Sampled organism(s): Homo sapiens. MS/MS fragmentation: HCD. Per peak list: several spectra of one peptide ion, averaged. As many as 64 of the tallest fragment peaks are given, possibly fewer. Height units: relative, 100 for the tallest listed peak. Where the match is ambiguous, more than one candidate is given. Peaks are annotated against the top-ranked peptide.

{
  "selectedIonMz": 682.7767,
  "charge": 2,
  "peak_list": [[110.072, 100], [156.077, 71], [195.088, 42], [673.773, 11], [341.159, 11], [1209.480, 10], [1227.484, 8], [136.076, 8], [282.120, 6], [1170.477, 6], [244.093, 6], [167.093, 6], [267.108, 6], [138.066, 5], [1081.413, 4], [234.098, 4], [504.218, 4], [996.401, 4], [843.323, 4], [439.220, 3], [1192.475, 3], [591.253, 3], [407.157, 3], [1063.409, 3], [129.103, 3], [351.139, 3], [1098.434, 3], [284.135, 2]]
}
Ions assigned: immonium H (110.072) | y1 (156.077) | b2 (195.088) | p-H2O++ (673.773) | y3 (341.159) | b13 (1209.480) | y13 (1227.484) | immonium Y (136.076) | b3 (282.120) | y12 (1170.477) | a2 (167.093) | y2-NH3 (267.108) | y1-H2O (138.066) | b12 (1081.413) | y4 (504.218) | y10 (996.401) | b10-H2O (843.323) | y5 (591.253) | b12-H2O (1063.409) | b4-H2O (351.139) | y2 (284.135)
Call: HGSSSGSSSSYGQH
Probability correct: 99%
PTMs: none; Elemental formula: C53H77N19O24; Source protein: Hornerin (HRNR, Q86YZ3); Species: Homo sapiens; Residues whose order the peaks leave open: S5-S9